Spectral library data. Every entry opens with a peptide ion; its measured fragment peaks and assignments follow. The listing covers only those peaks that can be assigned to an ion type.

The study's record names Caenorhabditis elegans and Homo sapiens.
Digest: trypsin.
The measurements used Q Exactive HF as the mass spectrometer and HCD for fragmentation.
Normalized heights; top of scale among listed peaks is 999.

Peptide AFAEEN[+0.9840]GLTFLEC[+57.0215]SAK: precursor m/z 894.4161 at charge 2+
129.103|658 (y1-H2O)
130.087|525 (y1-NH3)
147.113|761 (y1)
191.118|795 (a2)
201.123|319 (y2-NH3)
218.150|208 (y2)
219.113|999 (b2)
290.150|482 (b3)
465.212|373 (y4)
594.253|264 (y5)
707.338|304 (y6)
854.407|272 (y7)
934.420|421 (b9)
955.451|273 (y8)
1125.561|281 (y10)
1240.595|358 (y11)
1369.618|231 (y12)
ID confidence: confident, 99%